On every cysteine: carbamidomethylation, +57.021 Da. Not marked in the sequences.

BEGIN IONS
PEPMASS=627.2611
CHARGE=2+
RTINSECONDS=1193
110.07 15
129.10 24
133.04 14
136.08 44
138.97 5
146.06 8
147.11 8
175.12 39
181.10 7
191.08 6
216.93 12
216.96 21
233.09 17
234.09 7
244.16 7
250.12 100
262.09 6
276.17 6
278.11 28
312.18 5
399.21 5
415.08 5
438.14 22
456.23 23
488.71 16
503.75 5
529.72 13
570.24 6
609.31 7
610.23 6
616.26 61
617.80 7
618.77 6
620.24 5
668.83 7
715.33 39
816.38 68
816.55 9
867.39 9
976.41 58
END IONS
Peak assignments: 250.12: a2; 816.38: y7; 616.26: y5; 976.41: y8; 136.08: Y immonium; 715.33: y6; 175.12: y1; 278.11: b2; 456.23: y4; 438.14: b3; 488.71: y8(2+); 110.07: H immonium; 133.04: C(cam) immonium; 234.09: internal CT-CO; 262.09: internal CT; 570.24: y9(2+); 399.21: y3; 620.24: b5-H2O; 312.18: y2
Interpretation: NYCTVCGSHR [99%]
PTMs: only the fixed ones
Formula: C49H76N18O17S2
Error: -0.1 ppm
Observed mass: 1252.508 Da
Stretches of unproven order: none

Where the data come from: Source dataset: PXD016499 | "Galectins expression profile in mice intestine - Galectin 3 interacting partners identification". Biological source: Mus musculus. Recorded for this sample: strain: C57BL/6; material: jejunum enterocytes. enzyme=trypsin. Fragmentation technique: HCD.